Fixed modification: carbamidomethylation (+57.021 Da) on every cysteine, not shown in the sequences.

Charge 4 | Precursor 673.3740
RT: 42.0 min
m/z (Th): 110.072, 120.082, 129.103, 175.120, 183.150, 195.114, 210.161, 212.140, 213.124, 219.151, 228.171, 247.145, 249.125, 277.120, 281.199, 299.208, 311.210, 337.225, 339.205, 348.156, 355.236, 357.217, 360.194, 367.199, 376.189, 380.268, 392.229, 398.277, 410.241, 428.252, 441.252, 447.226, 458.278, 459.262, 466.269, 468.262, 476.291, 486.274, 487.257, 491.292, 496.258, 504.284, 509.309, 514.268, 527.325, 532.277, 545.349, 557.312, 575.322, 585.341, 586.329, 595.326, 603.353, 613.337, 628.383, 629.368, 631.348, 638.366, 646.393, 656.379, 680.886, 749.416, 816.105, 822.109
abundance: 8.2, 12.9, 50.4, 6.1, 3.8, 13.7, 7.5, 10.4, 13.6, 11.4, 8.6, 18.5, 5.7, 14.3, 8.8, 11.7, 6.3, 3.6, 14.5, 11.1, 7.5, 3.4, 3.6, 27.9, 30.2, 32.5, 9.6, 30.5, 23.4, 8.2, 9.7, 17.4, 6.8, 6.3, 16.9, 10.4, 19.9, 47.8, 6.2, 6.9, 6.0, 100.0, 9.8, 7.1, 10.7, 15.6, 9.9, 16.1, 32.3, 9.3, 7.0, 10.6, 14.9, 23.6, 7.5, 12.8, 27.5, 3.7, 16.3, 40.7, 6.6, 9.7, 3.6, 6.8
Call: KVFETFEAKIHHLETRPAQRPR
Confidence: 90%
Mass error: +3.9 ppm
From protein: Tyrosine 3-monooxygenase (TH, P07101)
Protein's organism: Homo sapiens
Observed mass: 2689.467 Da
Residues whose order the peaks leave open: K1-V2, F3-E4, T5-I10, H12-E14, T15-P21
Peak labels: {"y1": 175.120, "y8++": 491.292, "y11++": 680.886, "y12++": 749.416, "b2": 228.171, "b4": 504.284, "y10-H2O++": 603.353, "b2-H2O": 210.161, "b4-H2O": 486.274, "b4-NH3": 487.257, "b9-NH3++": 532.277, "a4": 476.291, "int. FEA": 348.156, "int. VFE": 376.189, "imm H": 110.072, "imm F": 120.082}

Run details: The sample was prepared from Homo sapiens. The technique used to fragment the peptides was HCD.